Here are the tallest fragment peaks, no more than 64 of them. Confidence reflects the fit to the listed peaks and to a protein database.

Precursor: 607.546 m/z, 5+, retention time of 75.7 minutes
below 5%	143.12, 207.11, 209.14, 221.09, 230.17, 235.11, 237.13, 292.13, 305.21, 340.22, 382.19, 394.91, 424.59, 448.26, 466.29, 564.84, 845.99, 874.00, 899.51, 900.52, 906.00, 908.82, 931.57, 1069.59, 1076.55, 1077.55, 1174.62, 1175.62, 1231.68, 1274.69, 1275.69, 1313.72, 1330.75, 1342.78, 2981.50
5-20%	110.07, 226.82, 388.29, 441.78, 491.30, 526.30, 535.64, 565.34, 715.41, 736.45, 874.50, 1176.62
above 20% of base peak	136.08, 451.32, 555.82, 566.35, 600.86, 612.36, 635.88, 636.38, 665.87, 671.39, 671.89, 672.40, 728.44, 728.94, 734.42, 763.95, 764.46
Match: [TMTpro]-K[TMTpro]EDELPFHVVAYDFGAK[TMTpro]R
Probability correct: 0.99
Modifications: a TMTpro tag on the N-terminus, a TMTpro tag on K1 and a TMTpro tag on K17; Theoretical neutral mass: 3032.6905 Da; Explained intensity: 25%; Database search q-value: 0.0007; Measured neutral mass: 3032.694 Da; Order not shown by the fragments: K1-D3, P6-F7, A11-D13, F14-G15, A16-R18
Peaks accounted for:
y3+++: 226.82
y5++: 441.78
y8+: 1231.68
y9+: 1330.75
y9++: 665.87
y10++: 715.41
y13++: 906.00
b3++: 491.30
b4++: 555.82
b5++: 612.36
b7++: 734.42
b8+++: 535.64
y9-NH3+: 1313.72
internal PFH: 382.19
imm. H: 110.07
imm. Y: 136.08
cleaved tag: 305.21

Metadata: Enzyme: trypsin. The mass spectrometer used for acquisition was Orbitrap Fusion Lumos.